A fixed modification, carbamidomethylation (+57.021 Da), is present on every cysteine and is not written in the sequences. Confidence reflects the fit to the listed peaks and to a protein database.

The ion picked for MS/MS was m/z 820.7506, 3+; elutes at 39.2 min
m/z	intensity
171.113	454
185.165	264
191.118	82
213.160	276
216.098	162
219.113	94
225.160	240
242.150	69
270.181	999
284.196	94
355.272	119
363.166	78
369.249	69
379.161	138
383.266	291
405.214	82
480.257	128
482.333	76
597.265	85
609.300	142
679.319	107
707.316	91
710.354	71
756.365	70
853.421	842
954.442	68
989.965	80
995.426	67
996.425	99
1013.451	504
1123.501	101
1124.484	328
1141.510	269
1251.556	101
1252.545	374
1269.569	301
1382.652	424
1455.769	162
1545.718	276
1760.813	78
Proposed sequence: GLVLVAFSQYLQQCPFED[-18.0106]HVK (confidence 85%)
Modifications: dehydration on D18
Calculated monoisotopic mass: 2459.2308 Da
Share of listed intensity explained: 90%
Cleavages seen: 15 of 20
From protein: Albumin (ALB, A0A384C9B0)
Residues: 45-65
Observed mass: 2459.230 Da
Order not shown by the fragments: G1-L2, S8-Q9, D18-K21
Peak annotations: b2 171.113, LV-CO internal 185.165, AF-CO internal 191.118, LV internal 213.160, SQ internal 216.098, AF internal 219.113, LQ internal 242.150, b3 270.181, LVA internal 284.196, a4 355.272, FSQ internal 363.166, SQY internal 379.161, b4 383.266, QYL internal 405.214, y4 480.257, b5 482.333, y5 609.300, PFED[-18.0106]HV internal 707.316, y6 756.365, y7 853.421, y15(2+) 954.442, y16(2+) 989.965, y8-NH3 996.425, y8 1013.451, y9-H2O 1123.501, y9-NH3 1124.484, y9 1141.510, y10-H2O 1251.556, y10-NH3 1252.545, y10 1269.569, y11 1382.652, y12 1545.718, y14 1760.813

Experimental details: Sample: Ursus arctos arctos. The sample: material: blood plasma (EDTA); extract: 50K MWCO filter permeate. The proteins had been digested by trypsin. These are HCD spectra acquired on Q Exactive HF.